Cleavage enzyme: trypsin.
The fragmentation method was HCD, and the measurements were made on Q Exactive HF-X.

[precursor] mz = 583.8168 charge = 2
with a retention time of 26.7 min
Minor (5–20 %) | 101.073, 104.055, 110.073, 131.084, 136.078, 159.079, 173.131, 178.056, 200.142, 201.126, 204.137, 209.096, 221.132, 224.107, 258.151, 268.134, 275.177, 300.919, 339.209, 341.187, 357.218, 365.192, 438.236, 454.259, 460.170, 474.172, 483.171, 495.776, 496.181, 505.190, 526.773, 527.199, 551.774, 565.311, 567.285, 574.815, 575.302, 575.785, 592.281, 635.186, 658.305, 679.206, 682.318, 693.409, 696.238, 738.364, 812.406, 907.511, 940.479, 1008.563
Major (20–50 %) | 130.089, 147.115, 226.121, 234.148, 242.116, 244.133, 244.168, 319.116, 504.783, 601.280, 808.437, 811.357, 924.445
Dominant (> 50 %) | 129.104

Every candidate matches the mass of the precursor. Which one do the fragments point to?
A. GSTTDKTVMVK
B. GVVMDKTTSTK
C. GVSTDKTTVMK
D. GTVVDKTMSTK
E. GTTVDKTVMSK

E

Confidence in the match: very high, 99%
Assignments:
imm. M: 104.055
y1-H2O: 129.104
y1-NH3: 130.089
a2: 131.084
y1: 147.115
b2: 159.079
y2: 234.148
b3-H2O: 242.116
b4-H2O: 341.187
y3: 365.192
y8++: 454.259
y9-H2O++: 495.776
y9++: 504.783
y5: 565.311
precursor-H2O++: 574.815
precursor-NH3++: 575.302
y6: 693.409
y7: 808.437
y8: 907.511
y9: 1008.563
Likely also present: DKIEDEYQK (2+), giving b2 244.133, y2 275.177, b3 357.218, y4 567.285, y5 682.318, y6 811.357, y7 924.445